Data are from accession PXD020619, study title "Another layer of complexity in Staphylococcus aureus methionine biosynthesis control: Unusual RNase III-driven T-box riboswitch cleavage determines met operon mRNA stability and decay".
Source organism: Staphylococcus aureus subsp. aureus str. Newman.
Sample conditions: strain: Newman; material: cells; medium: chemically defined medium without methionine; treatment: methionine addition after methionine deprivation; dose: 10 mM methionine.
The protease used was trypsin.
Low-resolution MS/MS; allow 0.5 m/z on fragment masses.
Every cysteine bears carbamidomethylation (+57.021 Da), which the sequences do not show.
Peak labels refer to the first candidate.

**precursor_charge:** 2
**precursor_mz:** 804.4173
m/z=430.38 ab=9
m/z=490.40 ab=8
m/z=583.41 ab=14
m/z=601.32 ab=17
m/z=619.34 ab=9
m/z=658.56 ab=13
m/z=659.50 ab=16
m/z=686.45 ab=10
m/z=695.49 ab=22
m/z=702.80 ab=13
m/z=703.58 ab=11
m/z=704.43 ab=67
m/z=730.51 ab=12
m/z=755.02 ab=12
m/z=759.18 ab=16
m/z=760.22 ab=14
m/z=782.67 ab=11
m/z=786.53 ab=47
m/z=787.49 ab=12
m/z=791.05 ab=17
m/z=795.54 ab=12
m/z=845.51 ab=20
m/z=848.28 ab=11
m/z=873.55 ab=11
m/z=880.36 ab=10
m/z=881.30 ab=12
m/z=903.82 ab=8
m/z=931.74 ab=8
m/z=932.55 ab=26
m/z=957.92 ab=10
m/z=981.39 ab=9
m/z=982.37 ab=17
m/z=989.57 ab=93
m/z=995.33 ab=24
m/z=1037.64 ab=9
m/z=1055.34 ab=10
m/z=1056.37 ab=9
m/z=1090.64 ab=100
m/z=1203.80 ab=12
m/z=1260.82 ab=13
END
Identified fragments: 430.38 (y(4)); 659.50 (y(6) +ND); 730.51 (y(7) +A); 845.51 (y(8) +D); 932.55 (y(9) +S); 989.57 (y(10) +G); 1090.64 (y(11) +T); 1203.80 (y(12) +L); 1260.82 (y(13) +G); 704.43 (y(14)^2+ +F); 755.02 (y(15)^2+ +T); 619.34 (b(6)); 931.74 (b(10)-H2O); 490.40 (a(5)); 795.54 (parent-H2O^2+)
Peptide call: VTFGLTGSDANDGIIK (confidence 0.99)
Chemical formula: C70H114N18O25 | Intensity explained: 54% | Backbone bonds with an ion: 11 of 15 | Source protein: (S)-3-amino-2-methylpropionate transaminase (NWMN_2501, A0A0H3KF96) | Organism: Staphylococcus aureus | Observed mass: 1606.820 Da | Order not shown by the fragments: N11-D12, G13-K16